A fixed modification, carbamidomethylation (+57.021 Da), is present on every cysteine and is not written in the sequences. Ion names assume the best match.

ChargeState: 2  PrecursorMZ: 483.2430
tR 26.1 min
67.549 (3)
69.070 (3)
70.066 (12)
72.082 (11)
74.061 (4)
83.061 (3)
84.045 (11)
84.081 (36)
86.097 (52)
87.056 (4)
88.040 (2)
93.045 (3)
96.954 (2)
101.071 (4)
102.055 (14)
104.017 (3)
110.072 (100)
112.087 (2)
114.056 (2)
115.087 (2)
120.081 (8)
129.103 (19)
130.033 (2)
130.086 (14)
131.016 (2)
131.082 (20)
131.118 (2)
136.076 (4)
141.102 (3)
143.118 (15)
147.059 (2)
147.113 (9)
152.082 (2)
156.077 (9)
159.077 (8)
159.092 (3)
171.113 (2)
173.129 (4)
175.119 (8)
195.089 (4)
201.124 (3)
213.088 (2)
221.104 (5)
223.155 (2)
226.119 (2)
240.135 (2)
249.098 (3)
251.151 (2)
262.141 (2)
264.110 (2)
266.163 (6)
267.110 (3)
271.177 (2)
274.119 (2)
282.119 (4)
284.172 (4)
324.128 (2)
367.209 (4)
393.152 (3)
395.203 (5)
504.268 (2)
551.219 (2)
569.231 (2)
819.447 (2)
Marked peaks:
147.113	y1 +K
284.172	y2 +H
159.077	b2 +SA
569.231	b6
129.103	y1-H2O
130.086	y1-NH3
266.163	y2-H2O
395.203	y7-H2O++
551.219	b6-H2O
131.082	a2
173.129	internal SL-CO
195.089	internal HG
201.124	internal SL
223.155	internal LH-CO
249.098	internal EH-H2O
251.151	internal LH
264.110	internal HGS-H2O
267.110	internal EH
282.119	internal HGS
324.128	internal EHG
84.045	imm E-H2O
84.081	imm K-NH3
86.097	imm L/I
102.055	imm E
110.072	imm H
ID: SAEHGSLHK
ID confidence: 50%
Not ruled out: none
Precursor neutral mass: 964.471 Da

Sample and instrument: The proteins underwent trypsin digestion. Frag. method: HCD.